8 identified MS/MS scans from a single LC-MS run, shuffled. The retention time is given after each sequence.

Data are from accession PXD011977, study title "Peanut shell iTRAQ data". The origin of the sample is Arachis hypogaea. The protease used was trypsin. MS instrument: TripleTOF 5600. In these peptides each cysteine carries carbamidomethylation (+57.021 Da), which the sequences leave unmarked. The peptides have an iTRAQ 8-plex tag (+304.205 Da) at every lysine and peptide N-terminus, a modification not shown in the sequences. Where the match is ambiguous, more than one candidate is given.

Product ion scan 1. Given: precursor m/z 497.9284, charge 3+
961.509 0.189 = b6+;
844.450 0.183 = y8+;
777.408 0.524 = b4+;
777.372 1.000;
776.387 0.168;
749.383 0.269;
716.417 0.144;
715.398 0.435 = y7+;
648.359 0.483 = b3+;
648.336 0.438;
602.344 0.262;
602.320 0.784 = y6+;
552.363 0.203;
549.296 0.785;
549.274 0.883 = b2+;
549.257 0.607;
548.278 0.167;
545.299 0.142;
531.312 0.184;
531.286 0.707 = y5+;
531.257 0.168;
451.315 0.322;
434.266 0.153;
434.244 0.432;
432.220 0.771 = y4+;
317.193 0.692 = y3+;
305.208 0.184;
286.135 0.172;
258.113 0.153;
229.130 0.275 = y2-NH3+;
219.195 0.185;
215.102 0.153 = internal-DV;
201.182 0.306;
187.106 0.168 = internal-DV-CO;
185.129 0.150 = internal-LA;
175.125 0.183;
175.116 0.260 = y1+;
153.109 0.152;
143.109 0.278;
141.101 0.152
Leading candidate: EDVELAVDAAR
Estimated confidence: 0.99
RT: 22.7 min

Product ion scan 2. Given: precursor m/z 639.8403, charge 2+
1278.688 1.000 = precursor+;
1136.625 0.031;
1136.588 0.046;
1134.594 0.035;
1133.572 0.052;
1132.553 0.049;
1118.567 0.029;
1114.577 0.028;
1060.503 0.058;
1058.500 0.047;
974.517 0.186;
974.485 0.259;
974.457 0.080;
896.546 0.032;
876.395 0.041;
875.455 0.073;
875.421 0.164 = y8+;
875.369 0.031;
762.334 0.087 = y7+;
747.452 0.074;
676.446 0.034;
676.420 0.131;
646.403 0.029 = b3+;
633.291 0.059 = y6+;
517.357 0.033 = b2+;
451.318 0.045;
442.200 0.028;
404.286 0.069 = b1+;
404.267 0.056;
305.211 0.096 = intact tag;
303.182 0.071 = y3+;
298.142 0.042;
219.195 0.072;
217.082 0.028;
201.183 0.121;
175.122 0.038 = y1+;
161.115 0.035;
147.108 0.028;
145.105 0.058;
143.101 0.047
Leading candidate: VIENSEGAR
Estimated confidence: 0.99
RT: 6.2 min

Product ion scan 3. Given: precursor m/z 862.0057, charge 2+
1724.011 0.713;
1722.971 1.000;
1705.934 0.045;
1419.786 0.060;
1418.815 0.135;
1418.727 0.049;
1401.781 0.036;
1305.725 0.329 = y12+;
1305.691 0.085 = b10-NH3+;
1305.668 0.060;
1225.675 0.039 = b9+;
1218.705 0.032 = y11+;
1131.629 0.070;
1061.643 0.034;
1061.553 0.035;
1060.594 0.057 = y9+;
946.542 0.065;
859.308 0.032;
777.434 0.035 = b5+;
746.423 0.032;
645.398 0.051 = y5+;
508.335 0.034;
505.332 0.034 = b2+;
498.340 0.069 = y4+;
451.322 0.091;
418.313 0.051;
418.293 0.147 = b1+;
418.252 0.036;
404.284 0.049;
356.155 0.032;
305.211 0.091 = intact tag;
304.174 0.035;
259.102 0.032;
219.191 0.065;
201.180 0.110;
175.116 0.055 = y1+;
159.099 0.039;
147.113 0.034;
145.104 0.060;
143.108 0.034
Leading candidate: ISSANSLTFPILR
Estimated confidence: 0.99
RT: 44.2 min

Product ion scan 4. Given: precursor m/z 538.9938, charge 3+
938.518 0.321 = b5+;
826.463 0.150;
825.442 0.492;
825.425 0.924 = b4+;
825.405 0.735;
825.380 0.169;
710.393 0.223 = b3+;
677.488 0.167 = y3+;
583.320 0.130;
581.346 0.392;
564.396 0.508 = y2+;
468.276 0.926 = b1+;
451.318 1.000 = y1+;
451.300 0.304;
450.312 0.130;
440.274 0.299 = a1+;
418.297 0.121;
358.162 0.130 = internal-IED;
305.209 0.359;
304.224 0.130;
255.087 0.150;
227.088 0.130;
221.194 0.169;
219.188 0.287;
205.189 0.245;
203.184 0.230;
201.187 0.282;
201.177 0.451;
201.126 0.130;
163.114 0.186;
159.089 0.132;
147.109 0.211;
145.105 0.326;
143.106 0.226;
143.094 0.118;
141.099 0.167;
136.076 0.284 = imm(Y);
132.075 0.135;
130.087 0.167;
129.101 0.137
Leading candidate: YIEDILLK
Estimated confidence: 0.99
RT: 47.4 min

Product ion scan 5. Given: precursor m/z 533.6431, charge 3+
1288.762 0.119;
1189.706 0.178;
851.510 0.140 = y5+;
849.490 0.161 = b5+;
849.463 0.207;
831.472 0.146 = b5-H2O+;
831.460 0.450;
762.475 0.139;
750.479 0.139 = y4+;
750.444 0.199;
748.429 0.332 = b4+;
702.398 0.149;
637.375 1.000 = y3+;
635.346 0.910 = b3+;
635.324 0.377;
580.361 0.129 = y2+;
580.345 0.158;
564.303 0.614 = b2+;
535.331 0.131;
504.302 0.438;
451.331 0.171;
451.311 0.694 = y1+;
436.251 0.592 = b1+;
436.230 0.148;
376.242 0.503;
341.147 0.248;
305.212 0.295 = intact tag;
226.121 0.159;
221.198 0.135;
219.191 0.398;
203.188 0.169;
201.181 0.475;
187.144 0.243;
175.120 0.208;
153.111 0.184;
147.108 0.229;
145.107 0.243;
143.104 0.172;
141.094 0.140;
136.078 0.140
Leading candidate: MQALTIGEK
Estimated confidence: 0.99
RT: 24.7 min

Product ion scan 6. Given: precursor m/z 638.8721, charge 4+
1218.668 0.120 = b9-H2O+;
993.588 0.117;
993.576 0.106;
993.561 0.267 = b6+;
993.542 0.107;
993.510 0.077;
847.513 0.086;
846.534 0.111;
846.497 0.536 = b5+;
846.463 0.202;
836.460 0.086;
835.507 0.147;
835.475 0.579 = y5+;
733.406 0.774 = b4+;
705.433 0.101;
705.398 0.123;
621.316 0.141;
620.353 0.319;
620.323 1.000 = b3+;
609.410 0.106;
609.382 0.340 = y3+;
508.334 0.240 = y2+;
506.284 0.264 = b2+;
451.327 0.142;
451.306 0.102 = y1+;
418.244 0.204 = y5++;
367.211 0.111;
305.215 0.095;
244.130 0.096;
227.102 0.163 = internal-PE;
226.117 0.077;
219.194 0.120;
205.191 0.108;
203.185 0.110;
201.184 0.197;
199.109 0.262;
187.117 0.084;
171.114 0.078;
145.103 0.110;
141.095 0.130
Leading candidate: SNNLLFVSGVLGLVPETGK
Estimated confidence: 0.99
RT: 55.7 min

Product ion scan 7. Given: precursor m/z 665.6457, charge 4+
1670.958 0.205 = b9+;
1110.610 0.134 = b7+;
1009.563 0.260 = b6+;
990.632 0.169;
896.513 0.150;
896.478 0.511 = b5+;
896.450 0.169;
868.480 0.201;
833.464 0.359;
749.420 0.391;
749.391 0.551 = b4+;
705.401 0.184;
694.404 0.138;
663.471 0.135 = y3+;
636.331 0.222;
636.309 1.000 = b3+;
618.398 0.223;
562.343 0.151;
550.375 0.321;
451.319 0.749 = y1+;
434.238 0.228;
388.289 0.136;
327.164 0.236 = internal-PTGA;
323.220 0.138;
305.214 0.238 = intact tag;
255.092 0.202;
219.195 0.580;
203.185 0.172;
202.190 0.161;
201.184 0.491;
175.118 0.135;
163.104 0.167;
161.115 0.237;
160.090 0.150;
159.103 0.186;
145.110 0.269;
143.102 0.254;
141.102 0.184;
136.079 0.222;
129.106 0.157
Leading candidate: ESDLFLTQKPTGAIVK
Estimated confidence: 0.99
RT: 28.7 min

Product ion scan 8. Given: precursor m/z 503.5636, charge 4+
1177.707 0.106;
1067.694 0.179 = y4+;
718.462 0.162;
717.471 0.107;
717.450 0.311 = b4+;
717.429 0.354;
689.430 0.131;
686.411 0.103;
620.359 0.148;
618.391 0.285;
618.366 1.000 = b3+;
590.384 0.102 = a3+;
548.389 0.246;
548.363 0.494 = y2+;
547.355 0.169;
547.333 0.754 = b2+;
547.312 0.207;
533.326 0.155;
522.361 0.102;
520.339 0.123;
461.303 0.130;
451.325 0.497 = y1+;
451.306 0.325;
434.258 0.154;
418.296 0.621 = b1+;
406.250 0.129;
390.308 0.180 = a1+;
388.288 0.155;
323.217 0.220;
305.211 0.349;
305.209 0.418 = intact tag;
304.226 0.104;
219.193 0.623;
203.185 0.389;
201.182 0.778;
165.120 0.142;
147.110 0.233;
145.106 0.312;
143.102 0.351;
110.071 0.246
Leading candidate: IEAVVQSKPK
Estimated confidence: 0.99
RT: 18.8 min